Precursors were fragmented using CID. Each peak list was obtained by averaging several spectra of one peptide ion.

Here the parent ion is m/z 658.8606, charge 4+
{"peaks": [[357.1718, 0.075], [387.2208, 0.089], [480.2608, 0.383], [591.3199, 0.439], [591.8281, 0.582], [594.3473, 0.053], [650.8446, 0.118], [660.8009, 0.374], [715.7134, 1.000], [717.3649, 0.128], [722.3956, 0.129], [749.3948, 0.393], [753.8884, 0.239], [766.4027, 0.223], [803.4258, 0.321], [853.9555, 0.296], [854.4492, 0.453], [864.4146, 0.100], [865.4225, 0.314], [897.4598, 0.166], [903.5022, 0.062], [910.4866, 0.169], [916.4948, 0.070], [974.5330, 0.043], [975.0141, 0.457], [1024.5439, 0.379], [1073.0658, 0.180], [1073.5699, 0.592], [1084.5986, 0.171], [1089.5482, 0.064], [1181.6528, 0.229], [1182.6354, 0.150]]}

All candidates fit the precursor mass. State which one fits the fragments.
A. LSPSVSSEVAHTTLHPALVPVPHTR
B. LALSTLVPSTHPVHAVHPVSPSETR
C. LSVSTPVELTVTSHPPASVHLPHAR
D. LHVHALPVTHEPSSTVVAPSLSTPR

C; LSVSTPVELTVTSHPPASVHLPHAR.

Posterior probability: 99%
What each peak is: y4+ (480.2608), y8+ (916.4948), y10+ (1084.5986), y11+ (1181.6528), y11++ (591.3199), y14++ (753.8884), y15++ (803.4258), y16++ (853.9555), y17++ (910.4866), y18++ (975.0141), y19++ (1024.5439), y20++ (1073.0658), y20+++ (715.7134), y21+++ (749.3948), b4+ (387.2208), y12-H2O++ (650.8446), b14-H2O++ (717.3649), y11++ iso1 (591.8281), y16++ iso1 (854.4492)